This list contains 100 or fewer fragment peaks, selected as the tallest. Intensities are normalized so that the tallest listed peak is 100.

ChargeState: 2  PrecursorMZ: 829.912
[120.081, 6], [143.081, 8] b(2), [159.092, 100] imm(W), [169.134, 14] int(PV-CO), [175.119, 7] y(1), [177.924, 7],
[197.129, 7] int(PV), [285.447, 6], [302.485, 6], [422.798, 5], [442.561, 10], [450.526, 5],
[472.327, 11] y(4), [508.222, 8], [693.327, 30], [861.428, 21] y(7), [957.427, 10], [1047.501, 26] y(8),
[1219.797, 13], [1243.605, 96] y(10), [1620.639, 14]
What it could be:
1) AAWSPVWNC[Carbamidomethyl]DLALR: fairly high
Modified residues: carbamidomethylation on C9
Formula: C75H111N21O20S
Intensity explained: 71%
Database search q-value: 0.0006
Source protein: 6-bladed beta-propeller (HMPREF9195_01693, A0AA87TE89)
Neutral mass: 1657.809 Da

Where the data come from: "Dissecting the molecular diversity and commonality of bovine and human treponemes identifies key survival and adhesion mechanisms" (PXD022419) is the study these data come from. Recorded for this sample: material: cell pellet. The enzyme used for digestion was trypsin. Acquired on Q Exactive.